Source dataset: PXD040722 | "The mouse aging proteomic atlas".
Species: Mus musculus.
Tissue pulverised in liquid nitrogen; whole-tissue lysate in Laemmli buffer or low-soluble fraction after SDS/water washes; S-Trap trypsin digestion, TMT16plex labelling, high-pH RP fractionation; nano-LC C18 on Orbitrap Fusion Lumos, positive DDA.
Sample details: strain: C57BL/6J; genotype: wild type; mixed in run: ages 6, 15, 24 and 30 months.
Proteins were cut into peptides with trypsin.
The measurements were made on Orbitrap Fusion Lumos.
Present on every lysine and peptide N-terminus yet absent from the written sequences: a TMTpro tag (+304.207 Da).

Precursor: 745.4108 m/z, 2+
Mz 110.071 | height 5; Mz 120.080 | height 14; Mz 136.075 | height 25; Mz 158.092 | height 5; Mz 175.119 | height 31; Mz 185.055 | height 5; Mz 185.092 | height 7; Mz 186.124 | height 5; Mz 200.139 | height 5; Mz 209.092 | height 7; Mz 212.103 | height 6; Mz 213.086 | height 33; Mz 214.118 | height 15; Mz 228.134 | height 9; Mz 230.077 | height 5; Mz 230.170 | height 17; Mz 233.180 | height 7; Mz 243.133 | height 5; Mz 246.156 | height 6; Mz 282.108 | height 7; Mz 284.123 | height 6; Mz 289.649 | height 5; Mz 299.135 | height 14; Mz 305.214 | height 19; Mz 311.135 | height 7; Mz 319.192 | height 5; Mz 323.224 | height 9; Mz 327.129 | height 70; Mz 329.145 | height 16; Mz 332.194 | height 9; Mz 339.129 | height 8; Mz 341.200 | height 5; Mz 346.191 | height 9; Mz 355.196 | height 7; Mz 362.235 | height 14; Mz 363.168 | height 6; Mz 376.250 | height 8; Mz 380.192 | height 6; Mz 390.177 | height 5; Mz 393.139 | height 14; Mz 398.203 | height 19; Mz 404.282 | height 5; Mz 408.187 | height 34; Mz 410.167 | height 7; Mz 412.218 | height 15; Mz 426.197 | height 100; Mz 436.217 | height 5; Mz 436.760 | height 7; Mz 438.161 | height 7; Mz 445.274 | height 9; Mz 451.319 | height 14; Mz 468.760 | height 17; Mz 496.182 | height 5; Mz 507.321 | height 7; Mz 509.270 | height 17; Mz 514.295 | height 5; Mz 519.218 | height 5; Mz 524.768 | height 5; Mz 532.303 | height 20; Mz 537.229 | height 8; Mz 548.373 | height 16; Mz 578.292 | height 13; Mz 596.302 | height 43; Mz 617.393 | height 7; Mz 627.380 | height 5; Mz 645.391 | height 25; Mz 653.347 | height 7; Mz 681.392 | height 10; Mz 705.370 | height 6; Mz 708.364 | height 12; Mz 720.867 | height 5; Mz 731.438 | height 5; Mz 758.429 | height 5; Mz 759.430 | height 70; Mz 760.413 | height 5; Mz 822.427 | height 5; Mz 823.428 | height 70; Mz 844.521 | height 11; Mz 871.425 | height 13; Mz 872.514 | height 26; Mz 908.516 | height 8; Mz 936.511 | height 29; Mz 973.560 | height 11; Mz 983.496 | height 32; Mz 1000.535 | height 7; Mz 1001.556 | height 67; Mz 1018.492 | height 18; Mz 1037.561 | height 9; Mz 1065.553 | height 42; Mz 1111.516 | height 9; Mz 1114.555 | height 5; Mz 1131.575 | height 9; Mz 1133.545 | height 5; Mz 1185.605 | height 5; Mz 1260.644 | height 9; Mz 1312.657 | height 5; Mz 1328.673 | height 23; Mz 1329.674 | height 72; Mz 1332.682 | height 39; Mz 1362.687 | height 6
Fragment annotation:
  175.119 y1 +R
  246.156 y2 +A
  1114.555 y8
  376.250 b1 +A
  708.364 b3 +NW[+31.9898]
  871.425 b4 +Y
  1018.492 b5 +F
  1131.575 b6 +L
  158.092 y1-17
  983.496 y7-17
  120.080 immonium F
  136.075 immonium Y
  305.214 tag ion
Best match: ANW[+31.9898]YFLLAR (0.40)
Observed mass: 1488.807 Da